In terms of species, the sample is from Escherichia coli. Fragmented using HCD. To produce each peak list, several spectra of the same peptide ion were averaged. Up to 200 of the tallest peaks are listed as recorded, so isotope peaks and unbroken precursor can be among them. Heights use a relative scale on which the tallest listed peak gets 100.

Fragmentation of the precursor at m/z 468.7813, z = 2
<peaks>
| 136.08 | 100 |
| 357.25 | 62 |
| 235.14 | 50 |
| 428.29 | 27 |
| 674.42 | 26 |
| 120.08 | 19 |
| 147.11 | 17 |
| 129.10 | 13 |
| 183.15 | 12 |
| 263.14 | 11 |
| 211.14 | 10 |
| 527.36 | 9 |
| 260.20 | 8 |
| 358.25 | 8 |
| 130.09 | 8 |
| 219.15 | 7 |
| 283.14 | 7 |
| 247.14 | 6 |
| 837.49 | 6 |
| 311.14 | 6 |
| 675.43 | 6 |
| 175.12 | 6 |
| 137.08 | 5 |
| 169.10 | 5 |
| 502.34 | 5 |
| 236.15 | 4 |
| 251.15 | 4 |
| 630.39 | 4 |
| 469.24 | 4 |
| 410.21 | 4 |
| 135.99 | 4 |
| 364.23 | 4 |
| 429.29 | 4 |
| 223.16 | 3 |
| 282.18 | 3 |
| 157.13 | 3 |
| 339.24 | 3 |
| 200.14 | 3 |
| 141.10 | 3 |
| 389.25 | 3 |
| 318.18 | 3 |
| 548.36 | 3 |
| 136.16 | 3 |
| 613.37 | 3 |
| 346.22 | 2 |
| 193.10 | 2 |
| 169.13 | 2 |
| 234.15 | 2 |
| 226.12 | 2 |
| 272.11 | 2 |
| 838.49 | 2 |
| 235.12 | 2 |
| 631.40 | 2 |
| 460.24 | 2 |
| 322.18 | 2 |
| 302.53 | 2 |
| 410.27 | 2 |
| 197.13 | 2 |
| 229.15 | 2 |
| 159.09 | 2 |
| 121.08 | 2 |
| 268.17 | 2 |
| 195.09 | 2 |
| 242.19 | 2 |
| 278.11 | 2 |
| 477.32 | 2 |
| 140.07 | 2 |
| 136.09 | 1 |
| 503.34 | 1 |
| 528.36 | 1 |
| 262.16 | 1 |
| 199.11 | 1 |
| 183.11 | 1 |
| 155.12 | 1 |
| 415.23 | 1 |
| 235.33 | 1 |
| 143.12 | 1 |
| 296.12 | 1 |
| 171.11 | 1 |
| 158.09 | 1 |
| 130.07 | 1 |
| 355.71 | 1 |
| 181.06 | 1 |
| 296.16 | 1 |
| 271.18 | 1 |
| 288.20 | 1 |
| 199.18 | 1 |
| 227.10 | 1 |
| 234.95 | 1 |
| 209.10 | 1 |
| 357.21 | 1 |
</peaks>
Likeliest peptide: VYFVAPLK
Est. probability: 99%
Assigned peaks: 120.08 (immonium F) | 121.08 (immonium F M+1) | 129.10 (y1-H2O+) | 130.09 (y1-NH3+) | 136.08 (immonium Y) | 137.08 (immonium Y M+1) | 141.10 (internal-AP-CO) | 143.12 (internal-VA-CO) | 147.11 (y1+) | 169.10 (internal-AP) | 171.11 (internal-VA) | 183.15 (internal-PL-CO) | 211.14 (internal-PL) | 219.15 (internal-FV-CO) | 235.14 (a2+) | 236.15 (a2+ M+1) | 242.19 (y2-H2O+) | 247.14 (internal-FV) | 260.20 (y2+) | 263.14 (b2+) | 268.17 (internal-VAP) | 282.18 (internal-APL) | 283.14 (internal-YF-CO) | 311.14 (internal-YF) | 318.18 (internal-FVA) | 339.24 (y3-H2O+) | 357.25 (y3+) | 358.25 (y3+ M+1) | 410.21 (b3+) | 410.27 (y4-H2O+) | 415.23 (internal-FVAP) | 428.29 (y4+) | 429.29 (y4+ M+1) | 527.36 (y5+) | 528.36 (y5+ M+1) | 674.42 (y6+) | 675.43 (y6+ M+1) | 837.49 (y7+) | 838.49 (y7+ M+1)